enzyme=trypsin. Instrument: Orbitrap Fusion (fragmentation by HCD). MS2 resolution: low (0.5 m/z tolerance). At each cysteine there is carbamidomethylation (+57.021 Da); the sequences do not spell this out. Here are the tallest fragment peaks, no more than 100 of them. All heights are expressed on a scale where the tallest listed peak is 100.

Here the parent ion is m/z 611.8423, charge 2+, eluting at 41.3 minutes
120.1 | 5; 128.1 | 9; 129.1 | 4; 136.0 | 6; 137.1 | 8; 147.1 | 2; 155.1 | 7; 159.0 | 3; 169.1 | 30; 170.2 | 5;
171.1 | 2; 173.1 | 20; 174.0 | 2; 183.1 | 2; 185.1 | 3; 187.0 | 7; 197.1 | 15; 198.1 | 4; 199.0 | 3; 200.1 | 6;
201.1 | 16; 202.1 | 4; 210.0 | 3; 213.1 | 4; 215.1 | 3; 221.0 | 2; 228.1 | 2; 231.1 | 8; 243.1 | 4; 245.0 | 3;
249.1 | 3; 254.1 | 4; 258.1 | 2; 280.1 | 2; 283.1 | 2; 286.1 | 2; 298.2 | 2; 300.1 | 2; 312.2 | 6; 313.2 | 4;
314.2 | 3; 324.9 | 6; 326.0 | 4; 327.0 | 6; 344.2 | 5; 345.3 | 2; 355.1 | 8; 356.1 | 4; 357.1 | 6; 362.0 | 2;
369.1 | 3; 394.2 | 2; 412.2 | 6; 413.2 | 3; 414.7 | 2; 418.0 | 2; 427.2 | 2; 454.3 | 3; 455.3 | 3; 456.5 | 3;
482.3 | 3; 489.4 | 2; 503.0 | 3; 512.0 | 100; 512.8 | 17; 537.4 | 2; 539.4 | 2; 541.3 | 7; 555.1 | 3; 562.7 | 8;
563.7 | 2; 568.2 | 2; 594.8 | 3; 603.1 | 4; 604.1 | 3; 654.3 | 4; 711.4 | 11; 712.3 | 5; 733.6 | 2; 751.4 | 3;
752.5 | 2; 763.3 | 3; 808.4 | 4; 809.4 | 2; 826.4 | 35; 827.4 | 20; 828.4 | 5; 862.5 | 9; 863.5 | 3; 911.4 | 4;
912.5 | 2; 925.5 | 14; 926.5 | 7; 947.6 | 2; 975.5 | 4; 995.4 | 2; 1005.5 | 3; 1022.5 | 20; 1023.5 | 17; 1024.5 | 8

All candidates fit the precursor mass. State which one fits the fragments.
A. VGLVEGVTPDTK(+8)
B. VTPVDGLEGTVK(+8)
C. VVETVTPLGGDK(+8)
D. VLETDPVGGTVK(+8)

Which one? B, VTPVDGLEGTVK(+8).

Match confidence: very strong, 99%
Matched peaks: 155.1 y1 | 254.1 y2 | 355.1 y3 | 412.2 y4 | 541.3 y5 | 711.4 y7 | 826.4 y8 | 925.5 y9 | 1022.5 y10 | 512.0 y10++ | 201.1 b2 | 298.2 b3 | 137.1 y1-H2O | 808.4 y8-H2O | 1005.5 y10-NH3 | 183.1 b2-H2O | 280.1 b3-H2O | 173.1 a2 | 712.3 y7 13C | 827.4 y8 13C | 926.5 y9 13C | 1023.5 y10 13C